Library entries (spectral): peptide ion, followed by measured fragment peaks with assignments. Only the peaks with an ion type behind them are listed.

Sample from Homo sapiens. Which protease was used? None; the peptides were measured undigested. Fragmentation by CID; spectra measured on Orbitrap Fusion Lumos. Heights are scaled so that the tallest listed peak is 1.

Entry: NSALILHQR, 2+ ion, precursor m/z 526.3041
```text
1) (202.0822, 0.23) b(2)
2) (273.1191, 0.32) b(3)
3) (303.1766, 0.26) y(2)
4) (369.1767, 0.08) b(4)-17
5) (386.2036, 0.21) b(4)
6) (425.7632, 0.14) y(7)^2+
7) (440.2367, 0.64) y(3)
8) (499.2902, 0.08) b(5)
9) (553.3210, 1.00) y(4)
10) (666.4042, 0.74) y(5)
11) (749.4341, 0.16) b(7)
12) (779.4863, 0.40) y(6)
```
Certainty: 0.85
Alternative assignments: NTGLILHQR (0.15)